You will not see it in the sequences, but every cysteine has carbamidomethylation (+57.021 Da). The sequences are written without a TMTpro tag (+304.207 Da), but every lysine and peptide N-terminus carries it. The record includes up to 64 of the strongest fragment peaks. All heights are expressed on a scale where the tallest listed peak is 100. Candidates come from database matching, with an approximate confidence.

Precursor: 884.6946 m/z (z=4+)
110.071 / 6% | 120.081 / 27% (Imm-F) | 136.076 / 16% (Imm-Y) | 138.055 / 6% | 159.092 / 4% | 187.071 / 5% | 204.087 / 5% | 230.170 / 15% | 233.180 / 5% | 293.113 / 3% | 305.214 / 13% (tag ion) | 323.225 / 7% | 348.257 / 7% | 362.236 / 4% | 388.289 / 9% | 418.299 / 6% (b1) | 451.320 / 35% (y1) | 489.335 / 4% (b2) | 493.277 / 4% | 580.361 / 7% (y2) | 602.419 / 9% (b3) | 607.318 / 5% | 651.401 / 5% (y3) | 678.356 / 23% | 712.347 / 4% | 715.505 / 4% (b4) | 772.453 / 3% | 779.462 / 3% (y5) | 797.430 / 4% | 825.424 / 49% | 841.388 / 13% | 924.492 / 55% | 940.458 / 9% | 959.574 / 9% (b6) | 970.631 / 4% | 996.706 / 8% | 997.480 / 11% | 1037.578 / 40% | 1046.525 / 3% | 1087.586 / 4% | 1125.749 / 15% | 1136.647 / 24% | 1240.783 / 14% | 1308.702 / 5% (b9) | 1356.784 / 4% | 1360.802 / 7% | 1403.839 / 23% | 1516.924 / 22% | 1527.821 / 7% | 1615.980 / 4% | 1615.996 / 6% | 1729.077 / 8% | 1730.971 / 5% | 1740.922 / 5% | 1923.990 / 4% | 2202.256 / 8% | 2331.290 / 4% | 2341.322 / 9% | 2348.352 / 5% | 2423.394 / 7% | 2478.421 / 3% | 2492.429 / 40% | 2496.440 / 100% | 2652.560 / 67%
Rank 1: LAILEDYADPFDVQETGEGSGGTSGAAEK (good, 90%)
Calculated mass: 3534.7499 Da
Backbone bonds with an ion: 10 of 28
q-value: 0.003
Neutral mass: 3534.749 Da
Residues the ladder does not order: E5-D6, Y7-D9, P10-S24, G25-A26

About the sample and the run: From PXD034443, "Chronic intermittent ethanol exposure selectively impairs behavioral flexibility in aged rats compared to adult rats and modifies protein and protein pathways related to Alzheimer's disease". Taxonomy: Rattus norvegicus. The sample: material: hippocampus; time: young adult (8 weeks old at start); tmt mix: ethanol gavage and water gavage rats; fraction: 18. Digestion: trypsin. Instrument for these spectra: Q Exactive HF.